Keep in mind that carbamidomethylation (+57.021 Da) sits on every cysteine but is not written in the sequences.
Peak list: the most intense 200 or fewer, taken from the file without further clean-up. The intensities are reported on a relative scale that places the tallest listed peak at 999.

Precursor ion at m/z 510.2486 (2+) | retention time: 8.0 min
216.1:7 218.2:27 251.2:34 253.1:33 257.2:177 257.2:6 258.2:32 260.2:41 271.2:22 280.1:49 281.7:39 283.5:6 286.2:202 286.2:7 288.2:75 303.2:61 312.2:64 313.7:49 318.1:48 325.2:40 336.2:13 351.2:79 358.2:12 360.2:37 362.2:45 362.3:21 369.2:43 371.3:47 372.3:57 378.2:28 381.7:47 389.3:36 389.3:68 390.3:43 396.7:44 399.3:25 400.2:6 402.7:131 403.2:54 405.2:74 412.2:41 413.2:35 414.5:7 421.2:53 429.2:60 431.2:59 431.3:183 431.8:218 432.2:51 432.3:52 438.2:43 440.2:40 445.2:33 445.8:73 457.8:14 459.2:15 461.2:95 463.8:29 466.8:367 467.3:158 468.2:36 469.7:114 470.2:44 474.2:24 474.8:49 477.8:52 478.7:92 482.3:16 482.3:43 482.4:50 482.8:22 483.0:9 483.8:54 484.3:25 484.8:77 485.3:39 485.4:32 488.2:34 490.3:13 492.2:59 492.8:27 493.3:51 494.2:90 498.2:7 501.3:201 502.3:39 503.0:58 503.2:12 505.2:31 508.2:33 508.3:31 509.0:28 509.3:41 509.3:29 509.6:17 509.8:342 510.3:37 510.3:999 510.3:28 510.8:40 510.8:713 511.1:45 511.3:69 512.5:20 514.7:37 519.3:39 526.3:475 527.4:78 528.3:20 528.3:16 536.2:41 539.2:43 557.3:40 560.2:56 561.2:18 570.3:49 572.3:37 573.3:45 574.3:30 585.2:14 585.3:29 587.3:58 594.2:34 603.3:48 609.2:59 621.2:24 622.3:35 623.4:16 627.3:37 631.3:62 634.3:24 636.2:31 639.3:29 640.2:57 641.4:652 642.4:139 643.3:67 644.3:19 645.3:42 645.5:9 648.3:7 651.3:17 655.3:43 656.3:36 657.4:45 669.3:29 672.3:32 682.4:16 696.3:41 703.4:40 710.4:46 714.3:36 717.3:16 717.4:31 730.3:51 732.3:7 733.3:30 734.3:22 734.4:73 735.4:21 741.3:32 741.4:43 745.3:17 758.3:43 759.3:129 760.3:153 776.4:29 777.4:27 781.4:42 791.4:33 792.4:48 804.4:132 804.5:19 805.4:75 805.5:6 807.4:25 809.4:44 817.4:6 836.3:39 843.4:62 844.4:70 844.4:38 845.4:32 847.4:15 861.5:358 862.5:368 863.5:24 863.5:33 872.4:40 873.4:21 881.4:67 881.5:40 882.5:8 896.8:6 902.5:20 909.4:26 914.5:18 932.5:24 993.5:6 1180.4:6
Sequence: SAGYDHTIR (confidence 0.99)
Elemental formula: C43H66N14O15; Precursor error: -0.5 ppm; Share of listed intensity explained: 27%; Bond coverage: 7 of 8; Protein: Target of rapamycin complex subunit LST8 (LST8, P41318); Protein's organism: Saccharomyces cerevisiae; Precursor neutral mass: 1018.483 Da; Termini: one end was not made by the enzyme
Explained peaks:
641.4 y5
526.3 y4
466.8 y8++
861.5 y7
501.3 parent-H2O++
431.3 y7++
642.4 y5 M+1
804.4 y6
402.7 y6++
494.2 b5
351.2 a4
527.4 y4 M+1
288.2 y2
844.4 y7-NH3
389.3 y3
631.3 b6
843.4 y7-H2O
372.3 y3-NH3
371.3 y3-H2O
714.3 b7-H2O
932.5 y8
271.2 y2-NH3
914.5 y8-H2O
216.1 b3
732.3 b7

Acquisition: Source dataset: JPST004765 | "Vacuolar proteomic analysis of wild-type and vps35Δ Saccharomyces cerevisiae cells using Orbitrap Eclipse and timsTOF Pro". Material from Saccharomyces cerevisiae was analysed. Conditions of this sample: strain: BY4741; material: isolated vacuoles; genotype: vps35 deletion; time: stationary phase. Proteins were proteolysed with trypsin. Fragment m/z values are accurate only to about 0.5.